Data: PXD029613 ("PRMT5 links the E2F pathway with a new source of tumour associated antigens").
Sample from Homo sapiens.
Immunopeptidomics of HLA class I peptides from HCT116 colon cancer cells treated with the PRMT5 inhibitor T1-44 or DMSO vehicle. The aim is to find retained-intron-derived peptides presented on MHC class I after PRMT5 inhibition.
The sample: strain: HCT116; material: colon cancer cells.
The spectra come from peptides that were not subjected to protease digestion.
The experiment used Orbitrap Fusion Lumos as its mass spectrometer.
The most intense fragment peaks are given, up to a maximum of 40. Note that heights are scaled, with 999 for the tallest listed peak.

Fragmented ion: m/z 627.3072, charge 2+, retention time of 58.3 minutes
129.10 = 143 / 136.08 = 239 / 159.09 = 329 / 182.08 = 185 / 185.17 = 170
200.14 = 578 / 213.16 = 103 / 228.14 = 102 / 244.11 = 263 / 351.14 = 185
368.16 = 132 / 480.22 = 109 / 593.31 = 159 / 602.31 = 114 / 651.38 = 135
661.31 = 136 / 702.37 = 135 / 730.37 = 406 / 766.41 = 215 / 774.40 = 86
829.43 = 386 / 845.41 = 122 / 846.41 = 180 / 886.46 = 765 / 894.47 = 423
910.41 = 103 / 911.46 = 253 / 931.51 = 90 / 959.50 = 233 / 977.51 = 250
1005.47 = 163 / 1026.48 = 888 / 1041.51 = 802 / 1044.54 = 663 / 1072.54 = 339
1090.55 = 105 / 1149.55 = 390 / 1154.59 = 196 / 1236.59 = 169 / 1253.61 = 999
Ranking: {"NIDHLHVGWY": "99%"}
Monoisotopic mass: 1252.5989 Da | Precursor error: +0.8 ppm | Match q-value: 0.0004 | Residues the ladder does not order: N1-I2
Fragment assignments: 136.08 is imm Y, 159.09 is imm W, 182.08 is y1+, 200.14 is a2+, 228.14 is b2+, 244.11 is int. GW, 368.16 is y2+, 480.22 is b4+, 593.31 is b5+, 661.31 is y5+, 702.37 is a6+, 730.37 is b6+, 774.40 is y6+, 829.43 is b7+, 886.46 is b8+, 911.46 is y7+, 1026.48 is y8+, 1044.54 is a9+, 1072.54 is b9+, 1253.61 is precursor+